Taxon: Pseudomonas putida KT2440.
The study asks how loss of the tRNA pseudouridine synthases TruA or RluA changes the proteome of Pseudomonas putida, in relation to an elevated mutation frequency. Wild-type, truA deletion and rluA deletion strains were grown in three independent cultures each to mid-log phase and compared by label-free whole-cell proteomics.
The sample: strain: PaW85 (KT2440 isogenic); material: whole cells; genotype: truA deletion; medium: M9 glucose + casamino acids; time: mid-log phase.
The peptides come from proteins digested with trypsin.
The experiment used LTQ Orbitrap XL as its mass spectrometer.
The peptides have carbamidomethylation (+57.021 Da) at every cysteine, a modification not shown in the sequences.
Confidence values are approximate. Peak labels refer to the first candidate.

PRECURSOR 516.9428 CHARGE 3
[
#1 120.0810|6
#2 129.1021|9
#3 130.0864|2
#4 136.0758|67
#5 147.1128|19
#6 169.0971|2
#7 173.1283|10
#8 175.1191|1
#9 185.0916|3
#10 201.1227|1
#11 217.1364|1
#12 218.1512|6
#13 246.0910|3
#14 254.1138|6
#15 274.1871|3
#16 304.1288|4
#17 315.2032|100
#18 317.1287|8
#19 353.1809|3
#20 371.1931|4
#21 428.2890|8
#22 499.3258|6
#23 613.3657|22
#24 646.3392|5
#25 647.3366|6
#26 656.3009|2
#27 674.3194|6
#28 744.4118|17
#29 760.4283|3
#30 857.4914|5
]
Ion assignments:
147.1128 y1 +K
218.1512 y2 +A
315.2032 y3 +P
428.2890 y4 +I
499.3258 y5 +A
613.3657 y6 +N
744.4118 y7 +M
857.4914 y8 +L
129.1021 y1-H2O
130.0864 y1-NH3
201.1227 y2-NH3
304.1288 b3-H2O
674.3194 b7-H2O
169.0971 PA internal
185.0916 PS internal
246.0910 MN internal
317.1287 MNA internal
371.1931 PSSV internal
136.0758 Imm-Y
Sequence: ASYPSSVLMNAIPAK
Probability: 0.99
PTMs: none
Calculated mass: 1547.8018 Da
Explained intensity: 86%
Bond coverage: 8 of 14
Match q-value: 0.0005
From protein: Histidinol dehydrogenase (hisD, P59400)
Neutral mass: 1547.807 Da